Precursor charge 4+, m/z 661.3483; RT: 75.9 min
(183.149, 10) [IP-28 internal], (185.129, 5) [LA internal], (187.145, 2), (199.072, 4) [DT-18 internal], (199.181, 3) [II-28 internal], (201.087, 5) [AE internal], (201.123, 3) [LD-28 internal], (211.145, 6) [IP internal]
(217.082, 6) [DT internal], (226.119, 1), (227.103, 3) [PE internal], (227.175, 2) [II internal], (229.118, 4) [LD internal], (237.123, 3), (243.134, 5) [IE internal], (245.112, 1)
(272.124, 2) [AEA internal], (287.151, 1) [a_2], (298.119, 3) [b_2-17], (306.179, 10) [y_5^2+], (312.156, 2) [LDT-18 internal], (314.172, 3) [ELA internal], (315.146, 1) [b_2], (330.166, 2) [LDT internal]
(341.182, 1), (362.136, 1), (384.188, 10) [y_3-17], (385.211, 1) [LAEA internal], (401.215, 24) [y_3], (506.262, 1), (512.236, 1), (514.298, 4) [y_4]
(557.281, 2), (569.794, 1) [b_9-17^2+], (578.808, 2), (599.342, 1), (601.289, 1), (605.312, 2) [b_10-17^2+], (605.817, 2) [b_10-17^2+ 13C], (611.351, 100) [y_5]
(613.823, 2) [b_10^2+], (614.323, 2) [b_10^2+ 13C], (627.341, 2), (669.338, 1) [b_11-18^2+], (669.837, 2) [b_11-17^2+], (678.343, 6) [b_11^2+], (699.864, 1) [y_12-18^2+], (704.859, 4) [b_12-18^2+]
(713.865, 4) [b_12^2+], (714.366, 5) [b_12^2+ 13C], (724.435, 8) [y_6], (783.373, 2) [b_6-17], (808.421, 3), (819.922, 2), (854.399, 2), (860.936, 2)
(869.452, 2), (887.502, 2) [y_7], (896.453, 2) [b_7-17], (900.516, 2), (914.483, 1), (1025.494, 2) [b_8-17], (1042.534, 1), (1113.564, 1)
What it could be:
1. QWEDKIIELAEALDTYIPLPER [highly likely]
Mods: none | Chemical formula: C121H188N28O38 | Calculated mass: 2641.3639 Da | Precursor mass error: +0.1 ppm | Cleavages seen: 9 of 21 | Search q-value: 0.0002 | Protein: Elongation factor Tu (tuf, B6ENS0) | Location: 184-205 | Protein's organism: Aliivibrio salmonicida | Stretches of unproven order: Q1-W2, E3-A10, L13-T15, P20-R22

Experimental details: Organism: Aliivibrio salmonicida LFI1238. Experimental condition: strain: LFI1238; medium: minimal medium with 1% beta-chitin as sole carbon source; time: mid-exponential phase. Proteolysis was carried out with trypsin. Run on Q Exactive, fragmented with HCD.